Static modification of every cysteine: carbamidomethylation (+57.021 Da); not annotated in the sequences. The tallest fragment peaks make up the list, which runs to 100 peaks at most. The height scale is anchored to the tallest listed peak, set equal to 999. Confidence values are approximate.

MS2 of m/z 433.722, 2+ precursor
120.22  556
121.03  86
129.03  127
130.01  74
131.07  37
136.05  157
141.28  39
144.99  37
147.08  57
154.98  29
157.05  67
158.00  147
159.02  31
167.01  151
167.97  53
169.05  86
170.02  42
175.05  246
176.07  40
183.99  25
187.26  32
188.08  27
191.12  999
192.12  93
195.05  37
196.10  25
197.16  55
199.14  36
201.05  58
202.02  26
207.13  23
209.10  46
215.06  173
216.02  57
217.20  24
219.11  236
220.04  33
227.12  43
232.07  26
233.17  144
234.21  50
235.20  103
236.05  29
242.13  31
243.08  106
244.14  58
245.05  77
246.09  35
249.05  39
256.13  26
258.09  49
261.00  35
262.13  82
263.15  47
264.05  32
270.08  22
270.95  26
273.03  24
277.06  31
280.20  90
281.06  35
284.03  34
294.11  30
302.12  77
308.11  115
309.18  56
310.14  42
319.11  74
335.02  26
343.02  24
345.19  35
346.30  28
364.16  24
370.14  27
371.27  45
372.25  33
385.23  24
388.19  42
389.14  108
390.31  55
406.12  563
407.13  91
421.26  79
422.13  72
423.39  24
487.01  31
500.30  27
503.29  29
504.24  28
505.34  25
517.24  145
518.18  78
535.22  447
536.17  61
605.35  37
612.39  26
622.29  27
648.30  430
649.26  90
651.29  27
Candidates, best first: {"AFLESGSR": "99%"}
PTMs: none; Calculated mass: 865.4294 Da; Intensity explained: 50%; Bonds covered: 6 of 7; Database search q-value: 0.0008; Source protein: Rho GTPase activating protein 23 (Arhgap23, F1M2D4); Protein positions: 298-305; Protein's organism: Rattus norvegicus; Measured neutral mass: 865.429 Da; Residues the ladder does not order: A1-F2
Fragment assignments: 191.12 = a2; 406.12 = y4; 120.22 = F immonium; 535.22 = y5; 648.30 = y6; 175.05 = y1; 219.11 = b2; 517.24 = y5-H2O; 389.14 = y4-NH3 or y7-H2O 2+; 407.13 = y4 isotope; 649.26 = y6 isotope; 262.13 = y2; 319.11 = y3; 536.17 = y5 isotope; 201.05 = b2-H2O; 388.19 = y4-H2O; 605.35 = b6

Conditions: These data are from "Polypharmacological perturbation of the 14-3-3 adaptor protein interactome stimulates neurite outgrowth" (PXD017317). The analysed material came from Rattus norvegicus. Digest: trypsin. Spectrometer: Orbitrap Fusion. Fragment tolerance: 0.5 m/z.